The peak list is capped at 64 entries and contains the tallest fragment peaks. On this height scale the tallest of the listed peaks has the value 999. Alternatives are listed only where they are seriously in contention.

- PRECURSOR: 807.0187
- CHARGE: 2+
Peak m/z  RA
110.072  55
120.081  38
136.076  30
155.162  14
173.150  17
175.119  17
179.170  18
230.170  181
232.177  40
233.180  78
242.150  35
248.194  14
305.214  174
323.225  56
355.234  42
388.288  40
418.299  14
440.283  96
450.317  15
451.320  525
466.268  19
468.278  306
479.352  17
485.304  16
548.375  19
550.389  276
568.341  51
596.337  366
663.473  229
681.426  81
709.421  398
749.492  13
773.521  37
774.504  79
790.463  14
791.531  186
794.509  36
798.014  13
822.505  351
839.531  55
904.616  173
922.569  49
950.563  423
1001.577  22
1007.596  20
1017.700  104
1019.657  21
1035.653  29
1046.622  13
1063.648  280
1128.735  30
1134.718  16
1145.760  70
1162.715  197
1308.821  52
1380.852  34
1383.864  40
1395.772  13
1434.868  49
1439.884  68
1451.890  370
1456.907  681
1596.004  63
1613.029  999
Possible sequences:
  (tmtpro)-YQLLQLVK(tmtpro)	0.99
Modifications: a TMTpro tag on the N-terminus and a TMTpro tag on K8 | Calculated monoisotopic mass: 1612.0209 Da | Error: +1.2 ppm | Matched intensity: 72% | Bonds covered: 7 of 7 | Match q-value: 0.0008 | Protein match: Matrin-3 (MATR3, A0A9F2QXG2) | Location: 404-411 | Neutral mass: 1612.023 Da | Stretches of unproven order: none
Annotation: immonium Y = 136.08, internal QL = 242.15, tag ion = 305.21, internal QLL = 355.23, a1 = 440.28, y1 = 451.32, b1 = 468.28, y2 = 550.39, a2 = 568.34, b2 = 596.34, y3 = 663.47, a3 = 681.43, b3 = 709.42, y4-18 = 773.52, y4-17 = 774.50, y4 = 791.53, a4 = 794.51, p-18(2+) = 798.01, b4 = 822.51, y5 = 904.62, a5 = 922.57, b5 = 950.56, y6 = 1017.70, a6 = 1035.65, b6-17 = 1046.62, b6 = 1063.65, y7-17 = 1128.74, a7 = 1134.72, y7 = 1145.76, b7 = 1162.72, p = 1613.03

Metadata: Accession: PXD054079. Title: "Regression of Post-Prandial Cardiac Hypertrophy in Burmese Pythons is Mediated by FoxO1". Material from Python bivittatus was analysed. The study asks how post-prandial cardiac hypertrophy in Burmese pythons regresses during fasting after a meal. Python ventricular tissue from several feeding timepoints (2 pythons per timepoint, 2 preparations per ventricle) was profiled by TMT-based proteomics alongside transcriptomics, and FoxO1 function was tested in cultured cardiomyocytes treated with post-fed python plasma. Recorded for this sample: material: heart ventricle tissue; mixed: pooled feeding timepoints (TMT multiplex). The protease here was trypsin. Data were collected on Q Exactive HF-X. Processing: isotope clusters collapsed and converted to charge 1; other peaks left as measured.